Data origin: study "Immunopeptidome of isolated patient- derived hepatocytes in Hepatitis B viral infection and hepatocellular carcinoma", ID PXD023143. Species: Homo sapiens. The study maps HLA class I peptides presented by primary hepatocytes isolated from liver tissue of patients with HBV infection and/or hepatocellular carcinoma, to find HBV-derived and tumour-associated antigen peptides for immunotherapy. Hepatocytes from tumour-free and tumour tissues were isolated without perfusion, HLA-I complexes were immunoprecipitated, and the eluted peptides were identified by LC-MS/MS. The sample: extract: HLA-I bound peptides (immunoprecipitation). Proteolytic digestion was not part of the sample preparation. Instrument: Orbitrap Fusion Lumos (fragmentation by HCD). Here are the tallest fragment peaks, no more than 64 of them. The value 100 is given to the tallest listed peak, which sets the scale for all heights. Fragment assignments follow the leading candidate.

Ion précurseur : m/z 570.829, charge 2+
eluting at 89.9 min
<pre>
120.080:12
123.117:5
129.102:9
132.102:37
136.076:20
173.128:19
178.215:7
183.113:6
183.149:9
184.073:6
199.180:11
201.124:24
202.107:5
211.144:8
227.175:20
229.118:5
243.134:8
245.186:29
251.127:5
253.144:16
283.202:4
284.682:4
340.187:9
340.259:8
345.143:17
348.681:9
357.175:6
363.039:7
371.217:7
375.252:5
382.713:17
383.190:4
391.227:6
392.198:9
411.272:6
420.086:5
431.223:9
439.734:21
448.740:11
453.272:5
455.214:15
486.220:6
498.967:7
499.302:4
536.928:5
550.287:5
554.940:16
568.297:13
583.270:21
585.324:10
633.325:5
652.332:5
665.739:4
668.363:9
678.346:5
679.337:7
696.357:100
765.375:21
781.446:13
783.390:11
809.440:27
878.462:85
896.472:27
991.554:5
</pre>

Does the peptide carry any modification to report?
Nope.

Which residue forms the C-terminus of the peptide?
L/I = leucine or isoleucine.

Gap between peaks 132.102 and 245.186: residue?
The interval measures 113.084 and matches leucine or isoleucine (L/I), residue mass 113.084.

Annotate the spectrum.
132.102 = y1, 173.128 = int. IS-CO, 183.113 = int. IS-H2O, 183.149 = a2, 201.124 = int. IS, 211.144 = b2, 227.175 = y2-H2O, 243.134 = int. IE, 245.186 = y2, 340.187 = int. PIE, 357.175 = int. DQI, 453.272 = b4, 455.214 = int. PIED, 486.220 = int. IEDQ, 550.287 = b5-H2O, 568.297 = b5, 583.270 = int. PIEDQ, 668.363 = a6, 678.346 = b6-H2O, 696.357 = b6, 781.446 = a7, 809.440 = b7, 878.462 = b8-H2O, 896.472 = b8, 991.554 = b9-H2O

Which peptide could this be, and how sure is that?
{"LPIEDQISLL": "confident"}

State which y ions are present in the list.
y1 and y2.

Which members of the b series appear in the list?
b2, b4, b5, b6, b7 and b8.